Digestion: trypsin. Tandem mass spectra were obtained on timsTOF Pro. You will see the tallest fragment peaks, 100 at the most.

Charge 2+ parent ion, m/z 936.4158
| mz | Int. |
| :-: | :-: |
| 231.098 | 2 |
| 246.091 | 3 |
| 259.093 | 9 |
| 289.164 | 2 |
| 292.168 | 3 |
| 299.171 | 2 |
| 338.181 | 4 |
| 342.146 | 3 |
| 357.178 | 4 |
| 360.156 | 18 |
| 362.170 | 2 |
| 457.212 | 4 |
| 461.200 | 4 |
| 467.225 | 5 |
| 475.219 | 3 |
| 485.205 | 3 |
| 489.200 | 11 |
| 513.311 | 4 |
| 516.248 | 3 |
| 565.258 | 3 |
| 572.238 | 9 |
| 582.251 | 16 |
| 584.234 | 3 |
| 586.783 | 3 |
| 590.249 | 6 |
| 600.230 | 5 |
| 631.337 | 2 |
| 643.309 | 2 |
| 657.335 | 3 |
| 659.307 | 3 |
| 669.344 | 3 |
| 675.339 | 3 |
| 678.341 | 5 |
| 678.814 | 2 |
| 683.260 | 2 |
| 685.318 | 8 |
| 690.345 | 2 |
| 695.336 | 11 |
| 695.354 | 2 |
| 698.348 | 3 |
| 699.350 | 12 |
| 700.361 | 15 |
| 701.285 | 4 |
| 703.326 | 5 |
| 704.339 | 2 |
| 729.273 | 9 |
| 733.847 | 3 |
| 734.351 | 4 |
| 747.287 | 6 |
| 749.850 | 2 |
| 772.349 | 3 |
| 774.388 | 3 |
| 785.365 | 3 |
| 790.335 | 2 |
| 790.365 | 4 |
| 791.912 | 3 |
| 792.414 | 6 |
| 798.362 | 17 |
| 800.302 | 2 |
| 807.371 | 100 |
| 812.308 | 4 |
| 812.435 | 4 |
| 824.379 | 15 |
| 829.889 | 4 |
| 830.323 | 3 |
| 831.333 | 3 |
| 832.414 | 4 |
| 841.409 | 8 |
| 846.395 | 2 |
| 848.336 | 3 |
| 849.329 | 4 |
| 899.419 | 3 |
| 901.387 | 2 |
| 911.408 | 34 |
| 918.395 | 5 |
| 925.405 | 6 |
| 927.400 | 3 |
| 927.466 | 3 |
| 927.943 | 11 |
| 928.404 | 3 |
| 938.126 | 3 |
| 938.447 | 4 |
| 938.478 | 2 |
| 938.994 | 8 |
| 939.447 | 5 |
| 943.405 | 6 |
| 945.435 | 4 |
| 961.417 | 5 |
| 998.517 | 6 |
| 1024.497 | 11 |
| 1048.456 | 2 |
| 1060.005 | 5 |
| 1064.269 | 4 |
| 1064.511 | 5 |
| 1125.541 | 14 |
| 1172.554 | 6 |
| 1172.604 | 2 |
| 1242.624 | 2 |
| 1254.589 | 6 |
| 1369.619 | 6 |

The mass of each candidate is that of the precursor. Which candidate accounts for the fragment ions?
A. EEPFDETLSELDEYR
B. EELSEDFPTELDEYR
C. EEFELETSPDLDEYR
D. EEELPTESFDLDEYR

EEPFDETLSELDEYR, candidate A.

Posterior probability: 0.99
Identified fragments: {"231.098": "a2", "259.093": "b2", "338.181": "y2", "360.156": "int PFD", "467.225": "y3", "485.205": "b4-H2O", "489.200": "int EPFD", "582.251": "y4", "590.249": "int PFDET", "600.230": "b5-H2O", "685.318": "y11 2+", "695.336": "y5", "703.326": "int PFDETL", "729.273": "b6-H2O", "747.287": "b6", "749.850": "y12-H2O 2+", "798.362": "y13-H2O 2+", "807.371": "y13 2+", "824.379": "y6", "830.323": "b7-H2O", "831.333": "b7-H2O isotope", "848.336": "b7", "911.408": "y7", "927.400": "p-H2O 2+", "943.405": "b8-H2O", "961.417": "b8", "1024.497": "y8", "1048.456": "b9", "1125.541": "y9", "1254.589": "y10", "1369.619": "y11"}